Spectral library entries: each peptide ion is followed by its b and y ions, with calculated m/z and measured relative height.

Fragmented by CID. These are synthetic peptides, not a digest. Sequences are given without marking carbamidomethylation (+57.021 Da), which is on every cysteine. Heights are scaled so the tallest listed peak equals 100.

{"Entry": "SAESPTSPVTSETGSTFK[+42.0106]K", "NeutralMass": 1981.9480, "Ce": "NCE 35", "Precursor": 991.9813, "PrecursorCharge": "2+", "msms": [[317.218,2,"y2"],[464.287,5,"y3"],[472.204,2,"b5"],[565.334,5,"y4"],[573.251,1,"b6"],[613.817,2,"y11^2"],[652.366,4,"y5"],[660.284,19,"b7"],[662.343,1,"y12^2"],[705.859,5,"y13^2"],[709.388,11,"y6"],[756.383,3,"y14^2"],[757.336,2,"b8"],[804.909,84,"y15^2"],[810.436,22,"y7"],[848.425,45,"y16^2"],[856.405,12,"b9"],[912.947,10,"y17^2"],[918.929,7,"b18^2"],[939.478,11,"y8"],[948.465,12,"y18^2"],[957.452,8,"b10"],[1026.510,18,"y9"],[1044.484,3,"b11"],[1127.558,27,"y10"],[1173.527,12,"b12"],[1226.626,5,"y11"],[1274.575,8,"b13"],[1323.679,100,"y12"],[1410.711,17,"y13"],[1418.628,2,"b15"],[1511.759,7,"y14"],[1519.676,2,"b16"],[1608.812,20,"y15"],[1695.844,3,"y16"],[1836.850,4,"b18"]]}

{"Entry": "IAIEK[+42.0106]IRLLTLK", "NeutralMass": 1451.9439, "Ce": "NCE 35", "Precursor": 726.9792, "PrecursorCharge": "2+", "msms": [[260.197,14,"y2"],[298.213,5,"b3"],[361.245,23,"y3"],[427.255,6,"b4"],[433.777,7,"b7^2"],[474.329,10,"y4"],[490.319,8,"b8^2"],[513.855,18,"y8^2"],[546.861,25,"b9^2"],[578.377,24,"y9^2"],[587.413,19,"y5"],[597.361,38,"b5"],[634.919,100,"y10^2"],[653.926,17,"b11^2"],[670.437,39,"y11^2"],[710.445,14,"b6"],[743.514,42,"y6"],[856.598,40,"y7"],[866.546,36,"b7"],[979.630,30,"b8"],[1026.703,33,"y8"],[1092.714,98,"b9"],[1155.746,36,"y9"],[1193.762,68,"b10"],[1268.830,15,"y10"],[1306.846,72,"b11"],[1339.867,2,"y11"]]}

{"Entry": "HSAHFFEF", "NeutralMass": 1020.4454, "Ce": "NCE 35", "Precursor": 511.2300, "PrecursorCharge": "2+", "msms": [[166.086,6,"y1"],[225.098,2,"b2"],[290.635,3,"b5^2"],[295.129,6,"y2"],[364.169,15,"b6^2"],[428.690,100,"b7^2"],[433.194,9,"b4"],[442.197,3,"y3"],[580.263,10,"b5"],[589.266,2,"y4"],[727.331,17,"b6"],[797.362,2,"y6"],[856.374,10,"b7"],[884.394,2,"y7"]]}

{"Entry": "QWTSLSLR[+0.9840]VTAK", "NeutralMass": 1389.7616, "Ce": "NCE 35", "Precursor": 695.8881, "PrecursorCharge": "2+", "msms": [[218.150,9,"y2"],[315.145,13,"b2"],[319.198,22,"y3"],[344.721,2,"y6^2"],[388.237,6,"y7^2"],[416.193,6,"b3"],[418.266,31,"y4"],[444.779,2,"y8^2"],[487.259,2,"b8^2"],[488.295,1,"y9^2"],[503.225,6,"b4"],[536.793,3,"b9^2"],[538.819,10,"y10^2"],[575.351,37,"y5"],[616.309,15,"b5"],[622.835,2,"b11^2"],[631.859,9,"y11^2"],[688.435,42,"y6"],[775.467,100,"y7"],[816.425,5,"b7"],[888.551,17,"y8"],[973.510,6,"b8"],[975.583,33,"y9"],[1072.579,8,"b9"],[1076.631,41,"y10"],[1173.626,6,"b10"],[1244.663,20,"b11"],[1262.710,10,"y11"]]}